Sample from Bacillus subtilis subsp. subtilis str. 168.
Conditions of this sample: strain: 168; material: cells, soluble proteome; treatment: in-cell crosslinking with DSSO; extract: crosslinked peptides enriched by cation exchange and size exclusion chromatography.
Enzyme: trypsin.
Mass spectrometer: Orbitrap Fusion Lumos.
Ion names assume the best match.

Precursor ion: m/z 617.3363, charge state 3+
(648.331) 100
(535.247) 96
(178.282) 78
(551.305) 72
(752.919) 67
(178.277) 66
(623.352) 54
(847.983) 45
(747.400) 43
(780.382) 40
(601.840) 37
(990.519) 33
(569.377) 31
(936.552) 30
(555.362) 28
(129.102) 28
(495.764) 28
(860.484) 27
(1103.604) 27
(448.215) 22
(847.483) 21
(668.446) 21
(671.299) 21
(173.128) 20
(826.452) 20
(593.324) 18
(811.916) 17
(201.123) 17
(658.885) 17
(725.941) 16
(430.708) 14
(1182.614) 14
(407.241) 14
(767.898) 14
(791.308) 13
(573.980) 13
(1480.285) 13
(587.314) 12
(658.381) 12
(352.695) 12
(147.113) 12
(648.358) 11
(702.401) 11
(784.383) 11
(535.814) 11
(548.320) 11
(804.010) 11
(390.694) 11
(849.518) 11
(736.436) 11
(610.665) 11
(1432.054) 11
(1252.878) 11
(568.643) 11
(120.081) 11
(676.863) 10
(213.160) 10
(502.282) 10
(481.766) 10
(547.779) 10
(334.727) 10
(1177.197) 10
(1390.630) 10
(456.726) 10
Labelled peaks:
mz,ion
390.69,b7++
407.24,int VHLG
430.71,b8-NH3++
448.22,y4
495.76,b9++
535.25,y5
535.81,y10++
593.32,b11-NH3++
601.84,b11++
648.33,y6
658.38,b12++
658.89,b12++ iso1
747.40,y7
780.38,b7
860.48,y8
990.52,b9
1103.60,b10
Assignment: QVHLGNMPLLVLSSGER, 90%
Molecular formula: C80H136N24O24S | Theoretical neutral mass: 1848.9880 Da | Explained intensity: 36% | Bonds covered: 6 of 16 | Protein match: Uncharacterized protein YqjL (yqjL, P54549) | Taxon: Bacillus subtilis | Precursor neutral mass: 1848.987 Da